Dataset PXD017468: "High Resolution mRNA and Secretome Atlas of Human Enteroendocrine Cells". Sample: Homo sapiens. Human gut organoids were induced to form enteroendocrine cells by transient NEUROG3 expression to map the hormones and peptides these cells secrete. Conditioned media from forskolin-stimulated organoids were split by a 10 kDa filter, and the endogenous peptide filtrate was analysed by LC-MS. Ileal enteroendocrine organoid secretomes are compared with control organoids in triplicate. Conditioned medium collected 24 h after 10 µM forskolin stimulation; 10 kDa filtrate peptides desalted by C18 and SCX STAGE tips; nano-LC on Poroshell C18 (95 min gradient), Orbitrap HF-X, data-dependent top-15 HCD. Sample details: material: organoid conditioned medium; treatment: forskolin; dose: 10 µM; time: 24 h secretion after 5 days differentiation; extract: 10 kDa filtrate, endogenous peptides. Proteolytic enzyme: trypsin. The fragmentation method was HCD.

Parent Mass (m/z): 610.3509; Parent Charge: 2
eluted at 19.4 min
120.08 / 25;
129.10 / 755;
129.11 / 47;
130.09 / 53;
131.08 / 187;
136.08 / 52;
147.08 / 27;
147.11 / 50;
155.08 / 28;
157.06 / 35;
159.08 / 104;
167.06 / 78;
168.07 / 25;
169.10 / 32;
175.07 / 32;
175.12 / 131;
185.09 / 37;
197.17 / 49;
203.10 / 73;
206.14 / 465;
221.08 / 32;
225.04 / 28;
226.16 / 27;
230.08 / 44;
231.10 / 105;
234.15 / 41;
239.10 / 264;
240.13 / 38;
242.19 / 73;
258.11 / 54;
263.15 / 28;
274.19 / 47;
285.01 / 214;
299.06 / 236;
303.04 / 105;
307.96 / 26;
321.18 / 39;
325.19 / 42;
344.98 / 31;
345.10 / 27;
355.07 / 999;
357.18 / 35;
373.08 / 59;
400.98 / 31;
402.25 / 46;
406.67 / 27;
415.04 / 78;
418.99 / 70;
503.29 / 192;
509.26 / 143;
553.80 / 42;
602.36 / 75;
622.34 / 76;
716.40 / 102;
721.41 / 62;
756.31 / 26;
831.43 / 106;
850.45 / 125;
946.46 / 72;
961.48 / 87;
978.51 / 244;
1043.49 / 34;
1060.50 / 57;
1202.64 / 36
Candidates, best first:
1. LKQEVISTSSK (confident)
Mods: none | Molecular formula: C52H94N14O19 | Calculated monoisotopic mass: 1218.6820 Da | Error: +4.3 ppm | Cleavages seen: 9 of 10 | Taxon: Homo sapiens | Termini: one end was not made by the enzyme | Residues the ladder does not order: S7-T8
What each peak is:
  129.10 y1-H2O
  130.09 y1-NH3
  147.11 y1
  234.15 y2
  242.19 b2
  321.18 y3
  509.26 y5
  553.80 y10²⁺
  622.34 y6
  721.41 y7
  850.45 y8
  961.48 y9-NH3
  978.51 y9